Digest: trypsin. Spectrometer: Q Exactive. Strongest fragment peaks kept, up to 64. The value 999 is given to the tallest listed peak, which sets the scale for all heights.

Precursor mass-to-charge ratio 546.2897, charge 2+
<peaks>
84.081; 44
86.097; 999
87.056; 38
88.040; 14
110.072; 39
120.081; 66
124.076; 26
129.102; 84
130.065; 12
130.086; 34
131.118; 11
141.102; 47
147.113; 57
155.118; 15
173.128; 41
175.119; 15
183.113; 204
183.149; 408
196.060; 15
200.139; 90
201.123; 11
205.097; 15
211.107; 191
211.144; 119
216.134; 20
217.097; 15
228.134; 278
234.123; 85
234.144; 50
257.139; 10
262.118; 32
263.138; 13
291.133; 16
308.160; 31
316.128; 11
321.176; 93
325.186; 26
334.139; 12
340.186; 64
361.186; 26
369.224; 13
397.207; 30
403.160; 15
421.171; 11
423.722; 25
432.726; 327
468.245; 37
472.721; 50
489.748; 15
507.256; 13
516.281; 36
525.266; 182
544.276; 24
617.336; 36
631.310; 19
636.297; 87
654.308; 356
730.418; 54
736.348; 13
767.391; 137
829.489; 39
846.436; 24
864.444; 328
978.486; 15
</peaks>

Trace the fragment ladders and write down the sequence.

At charge 2+, a precursor m/z of 546.2897 gives a neutral mass of 1090.565 Da.

y-ion ladder, read starting at the C-terminus, from H2O plus a proton (19.018):
y1 147.113: +128.095 = K
y2 234.144: +87.031 = S
y3 321.176: +87.032 = S
y4 468.245: +147.069 = F
y5 525.266: +57.021 = G
y6 654.308: +129.042 = E
y7 767.391: +113.083 = L/I
y8 864.444: +97.053 = P
y9 978.486: +114.042 = N
Delta mass, final y ion to intact peptide (MH+): 113.09 = L/I

The b ions, taken from the N-terminus, build up from a proton (1.007):
b2 228.134: +227.127 = perhaps A + R, or L/I + N, or Q + V (order unknown)
b3 325.186: +97.052 = P

Answer: the peptide is INPIEGFSSK, with calculated mass 1090.566 Da. The masses do not tell L from I, so that choice is not read from the ladders.

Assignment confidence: confident, 99%
Interpreted peaks: 84.081 [immonium K-17]; 86.097 [immonium L/I]; 87.056 [immonium N]; 120.081 [immonium F]; 129.102 [y(1)-18]; 130.086 [y(1)-17]; 147.113 [y(1)]; 183.149 [internal PI-28]; 200.139 [a(2)]; 205.097 [internal GF]; 211.107 [b(2)-17]; 211.144 [internal PI]; 216.134 [y(2)-18]; 228.134 [b(2)]; 234.144 [y(2)]; 263.138 [y(5)^2]; 308.160 [b(3)-17]; 316.128 [internal EGF-18]; 321.176 [y(3)]; 325.186 [b(3)]; 334.139 [internal EGF]; 340.186 [internal PIE]; 397.207 [internal PIEG]; 421.171 [internal EGFS]; 423.722 [y(8)-18^2]; 432.726 [y(8)^2]; 468.245 [y(4)]; 489.748 [y(9)^2]; 507.256 [y(5)-18]; 525.266 [y(5)]; 544.276 [internal PIEGF]; 631.310 [internal PIEGFS]; 636.297 [y(6)-18]; 654.308 [y(6)]; 767.391 [y(7)]; 846.436 [y(8)-18]; 864.444 [y(8)]; 978.486 [y(9)]